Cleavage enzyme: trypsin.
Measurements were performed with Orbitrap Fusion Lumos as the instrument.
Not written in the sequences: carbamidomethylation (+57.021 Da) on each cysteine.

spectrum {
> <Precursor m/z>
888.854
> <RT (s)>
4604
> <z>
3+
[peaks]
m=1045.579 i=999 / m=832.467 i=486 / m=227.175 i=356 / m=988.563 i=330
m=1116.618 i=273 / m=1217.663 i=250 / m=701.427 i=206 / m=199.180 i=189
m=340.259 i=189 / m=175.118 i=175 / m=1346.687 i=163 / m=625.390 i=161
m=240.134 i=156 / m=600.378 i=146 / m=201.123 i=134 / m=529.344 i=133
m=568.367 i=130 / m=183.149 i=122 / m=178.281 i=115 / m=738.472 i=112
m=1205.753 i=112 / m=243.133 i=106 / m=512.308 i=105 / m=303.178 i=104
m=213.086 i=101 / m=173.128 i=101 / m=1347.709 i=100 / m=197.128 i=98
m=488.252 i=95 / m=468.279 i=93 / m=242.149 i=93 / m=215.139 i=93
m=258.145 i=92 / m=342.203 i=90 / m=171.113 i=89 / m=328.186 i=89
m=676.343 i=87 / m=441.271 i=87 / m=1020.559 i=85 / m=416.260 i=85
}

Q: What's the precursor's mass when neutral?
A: M = (m/z − 1.00728) × 3 = 2663.540 Da.

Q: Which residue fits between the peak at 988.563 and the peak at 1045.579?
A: The gap comes to 57.016. The residue that fits is glycine (G), residue mass 57.021.

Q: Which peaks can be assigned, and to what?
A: 171.113 is internal VA | 173.128 is internal LS-CO | 175.118 is y1 | 199.180 is a2 | 201.123 is internal LS | 215.139 is internal IE-CO | 227.175 is b2 | 240.134 is internal SLG-H2O | 242.149 is internal IQ | 243.133 is internal IE | 258.145 is internal SLG | 303.178 is y2 | 328.186 is internal LDV | 340.259 is b3 | 342.203 is internal LLD | 416.260 is y3 | 441.271 is internal LLDV | 468.279 is internal PLSLG | 529.344 is y4 | 568.367 is b5 | 600.378 is y5 | 701.427 is y6 | 738.472 is b7 | 832.467 is y7 | 988.563 is y9 | 1045.579 is y10 | 1116.618 is y11 | 1205.753 is b12 | 1217.663 is y12

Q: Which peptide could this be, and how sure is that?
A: LLLLDVAPLSLGIETAGGVMTALIQR
Chance of being right: 0.99

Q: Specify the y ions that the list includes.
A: y1, y2, y3, y4, y5, y6, y7, y9, y10, y11 and y12.